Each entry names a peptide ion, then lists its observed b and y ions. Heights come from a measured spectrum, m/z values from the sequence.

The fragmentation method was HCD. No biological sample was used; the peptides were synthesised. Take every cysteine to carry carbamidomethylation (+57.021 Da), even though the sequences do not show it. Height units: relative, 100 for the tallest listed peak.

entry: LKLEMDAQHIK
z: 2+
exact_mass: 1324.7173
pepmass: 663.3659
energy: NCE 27
peaks:
  147.113: 12.0  # y1
  242.186: 47.2  # b2
  260.197: 7.1  # y2
  355.270: 13.9  # b3
  397.256: 9.7  # y3
  484.313: 7.3  # b4
  533.771: 17.3  # b9 2+
  542.776: 11.6  # y9 2+
  590.313: 10.2  # b10 2+
  596.352: 13.3  # y5
  606.824: 46.3  # y10 2+
  615.353: 3.1  # b5
  711.378: 12.7  # y6
  730.380: 9.1  # b6
  842.419: 30.1  # y7
  971.461: 39.6  # y8
  1066.535: 12.1  # b9
  1084.546: 100.0  # y9
  1179.619: 3.8  # b10

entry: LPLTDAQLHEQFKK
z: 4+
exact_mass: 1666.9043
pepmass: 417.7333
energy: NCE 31
peaks:
  147.113: 100.0  # y1
  211.144: 69.7  # b2
  272.817: 5.5  # y6 3+
  275.208: 20.1  # y2
  340.192: 3.8  # y5 2+
  408.722: 71.3  # y6 2+
  422.276: 13.3  # y3
  448.902: 6.6  # y11 3+
  465.264: 59.5  # y7 2+
  518.947: 14.4  # y13 3+
  529.293: 15.1  # y8 2+
  540.303: 23.0  # b5
  564.812: 55.3  # y9 2+
  622.325: 57.3  # y10 2+
  672.849: 76.7  # y11 2+
  679.377: 42.2  # y5
  729.391: 32.3  # y12 2+
  816.436: 35.8  # y6
  929.520: 24.3  # y7
  1057.579: 5.7  # y8

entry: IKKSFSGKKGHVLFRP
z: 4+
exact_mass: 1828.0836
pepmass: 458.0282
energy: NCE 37
peaks:
  116.071: 12.4  # y1
  242.186: 5.3  # b2
  272.172: 12.3  # y2
  384.729: 14.5  # y6 2+
  400.240: 7.5  # b11 3+
  409.244: 3.8  # y11 3+
  413.240: 9.2  # y7 2+
  419.240: 44.5  # y3
  477.288: 17.6  # y8 2+
  529.975: 11.6  # y14 3+
  532.324: 100.0  # y4
  541.335: 9.0  # y9 2+
  569.846: 17.8  # y10 2+
  572.674: 9.4  # y15 3+
  613.362: 43.7  # y11 2+
  631.393: 55.4  # y5
  686.896: 28.4  # y12 2+
  730.412: 66.7  # y13 2+
  768.452: 17.2  # y6
  794.460: 11.6  # y14 2+
  825.473: 65.5  # y7
  953.568: 32.9  # y8
  1138.684: 4.6  # y10
  1225.716: 6.5  # y11

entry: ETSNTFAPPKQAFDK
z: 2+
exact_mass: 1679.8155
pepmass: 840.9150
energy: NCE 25
peaks:
  147.113: 5.9  # y1
  262.140: 7.1  # y2
  409.208: 4.0  # y3
  432.173: 1.7  # b4
  465.756: 0.9  # y8 2+
  480.245: 4.0  # y4
  533.220: 8.2  # b5
  608.304: 3.4  # y5
  625.332: 3.5  # y11 2+
  680.289: 4.3  # b6
  682.354: 7.9  # y12 2+
  725.870: 19.7  # y13 2+
  751.326: 12.1  # b7
  767.862: 3.7  # b14 2+
  776.394: 6.1  # y14 2+
  833.452: 5.6  # y7
  930.504: 100.0  # y8
  1001.541: 33.4  # y9
  1148.610: 18.3  # y10
  1201.585: 1.3  # b11
  1249.658: 5.5  # y11
  1272.622: 3.0  # b12
  1534.717: 2.9  # b14

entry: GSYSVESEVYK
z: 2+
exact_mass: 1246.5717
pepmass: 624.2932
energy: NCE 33
peaks:
  145.061: 16.6  # b2
  147.113: 21.3  # y1
  308.124: 40.1  # b3
  310.176: 53.2  # y2
  395.156: 17.4  # b4
  409.245: 23.4  # y3
  494.225: 2.5  # b5
  538.287: 8.8  # y4
  552.266: 2.9  # y9 2+
  625.319: 41.0  # y5
  754.362: 79.8  # y6
  853.430: 52.5  # y7
  940.462: 100.0  # y8
  1103.526: 6.4  # y9

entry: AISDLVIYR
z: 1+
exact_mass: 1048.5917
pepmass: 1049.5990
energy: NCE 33
peaks:
  175.119: 29.5  # y1
  185.128: 7.3  # b2
  272.160: 2.0  # b3
  338.182: 10.0  # y2
  387.187: 35.8  # b4
  451.266: 7.1  # y3
  500.271: 29.7  # b5
  550.335: 4.6  # y4
  599.340: 28.3  # b6
  663.419: 100.0  # y5
  712.424: 5.6  # b7
  778.446: 4.5  # y6
  865.478: 2.4  # y7
  875.487: 0.8  # b8
  978.562: 0.7  # y8

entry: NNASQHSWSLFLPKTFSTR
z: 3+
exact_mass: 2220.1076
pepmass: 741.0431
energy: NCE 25
peaks:
  175.119: 17.8  # y1
  229.093: 31.4  # b2
  300.130: 16.1  # b3
  418.735: 52.9  # y7 2+
  475.277: 9.1  # y8 2+
  548.811: 8.6  # y9 2+
  563.257: 8.1  # b10 2+
  611.315: 18.8  # y5
  636.791: 12.2  # b11 2+
  648.869: 6.5  # y11 2+
  785.425: 20.0  # y13 2+
  836.462: 100.0  # y7
  853.954: 27.0  # y14 2+
  917.984: 8.6  # y15 2+
  961.500: 33.4  # y16 2+
  997.018: 13.8  # y17 2+
  1096.615: 11.2  # y9
  1125.507: 7.9  # b10
  1272.576: 11.0  # b11
  1385.660: 8.2  # b12

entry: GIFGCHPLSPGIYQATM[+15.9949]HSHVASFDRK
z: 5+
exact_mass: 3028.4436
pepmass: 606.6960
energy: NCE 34
peaks:
  147.113: 62.4  # y1
  171.113: 97.1  # b2
  303.214: 43.9  # y2
  411.727: 10.8  # y7 2+
  480.257: 12.4  # y8 2+
  533.761: 14.8  # b10 2+
  592.302: 40.6  # y10 2+
  598.618: 21.0  # y15 3+
  652.341: 45.2  # y5
  687.671: 16.7  # y18 3+
  700.345: 9.2  # b13 2+
  716.344: 50.7  # y12 2+
  723.378: 100.0  # y6
  751.862: 82.1  # y13 2+
  815.891: 27.8  # y14 2+
  822.447: 35.0  # y7
  897.423: 48.3  # y15 2+
  959.506: 32.1  # y8
  1046.538: 28.2  # y9
  1066.514: 69.6  # b10
  1183.597: 9.3  # y10

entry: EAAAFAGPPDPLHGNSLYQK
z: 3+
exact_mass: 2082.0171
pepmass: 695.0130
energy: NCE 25
peaks:
  147.113: 3.4  # y1
  201.087: 10.4  # b2
  272.124: 20.1  # b3
  275.171: 3.3  # y2
  343.161: 14.6  # b4
  473.741: 2.0  # y8 2+
  490.230: 9.4  # b5
  561.267: 7.6  # b6
  578.809: 8.6  # y10 2+
  618.288: 3.8  # b7
  636.323: 0.9  # y11 2+
  638.351: 0.8  # y5
  684.849: 4.0  # y12 2+
  733.375: 60.2  # y13 2+
  761.886: 100.0  # y14 2+
  797.405: 78.6  # y15 2+
  809.415: 4.7  # y7
  870.939: 40.3  # y16 2+
  906.457: 15.2  # y17 2+
  927.421: 0.9  # b10
  941.976: 9.4  # y18 2+
  946.474: 2.4  # y8
  1156.611: 5.9  # y10
  1368.691: 2.1  # y12